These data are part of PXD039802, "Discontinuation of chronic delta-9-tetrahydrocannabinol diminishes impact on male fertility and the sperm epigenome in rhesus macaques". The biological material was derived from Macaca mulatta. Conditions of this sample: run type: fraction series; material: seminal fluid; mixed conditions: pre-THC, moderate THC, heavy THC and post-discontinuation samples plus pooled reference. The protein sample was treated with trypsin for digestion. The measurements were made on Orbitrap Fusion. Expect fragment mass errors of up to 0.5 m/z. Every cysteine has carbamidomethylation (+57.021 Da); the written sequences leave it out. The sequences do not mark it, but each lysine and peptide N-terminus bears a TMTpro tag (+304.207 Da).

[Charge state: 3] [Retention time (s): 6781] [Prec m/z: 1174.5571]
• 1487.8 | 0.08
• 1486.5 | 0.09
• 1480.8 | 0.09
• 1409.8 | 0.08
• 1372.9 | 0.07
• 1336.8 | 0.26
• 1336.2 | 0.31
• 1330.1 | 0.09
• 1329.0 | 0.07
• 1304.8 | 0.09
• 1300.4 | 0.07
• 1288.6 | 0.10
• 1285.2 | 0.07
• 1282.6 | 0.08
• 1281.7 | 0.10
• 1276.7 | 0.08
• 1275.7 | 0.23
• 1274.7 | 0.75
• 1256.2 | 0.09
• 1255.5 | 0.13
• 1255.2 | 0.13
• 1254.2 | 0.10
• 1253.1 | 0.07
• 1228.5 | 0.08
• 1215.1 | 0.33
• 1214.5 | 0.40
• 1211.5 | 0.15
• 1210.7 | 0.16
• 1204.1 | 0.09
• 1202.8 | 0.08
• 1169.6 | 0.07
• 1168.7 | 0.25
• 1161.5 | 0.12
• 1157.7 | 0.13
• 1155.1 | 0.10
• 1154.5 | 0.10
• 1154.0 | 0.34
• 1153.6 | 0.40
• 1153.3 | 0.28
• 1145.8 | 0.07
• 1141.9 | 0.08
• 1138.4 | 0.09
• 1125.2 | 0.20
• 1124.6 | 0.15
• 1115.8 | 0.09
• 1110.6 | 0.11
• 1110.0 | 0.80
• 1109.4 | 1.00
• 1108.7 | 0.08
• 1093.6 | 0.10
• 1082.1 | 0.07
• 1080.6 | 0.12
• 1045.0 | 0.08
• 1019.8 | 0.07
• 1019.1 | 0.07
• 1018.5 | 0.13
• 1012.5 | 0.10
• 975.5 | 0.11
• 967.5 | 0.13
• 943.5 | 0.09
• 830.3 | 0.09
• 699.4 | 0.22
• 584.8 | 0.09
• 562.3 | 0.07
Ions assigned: y(5) (562.3), y(7) (830.3), y(8) (943.5), y(10)^2 (584.8), y(11) (1281.7), y(12) (1409.8), y(13) (1480.8), y(18)^2 (1018.5), y(20)^2 (1124.6), b(5) (975.5), b(6) (1161.5), b(14)-18^2 (1012.5), y(6) or b(3) (699.4), y(11) M+1 (1282.6)
Candidate: M(ox)CSEFWLPDTFGYSAQLPQIMHGCGIR
Certainty: almost certain, 99%
Error: +3.8 ppm
Bonds covered: 11 of 26
Protein's organism: Macaca mulatta
Stretches of unproven order: M1-F5, P8-D9, T10-S14, P18-Q19, M21-H22, G23-R27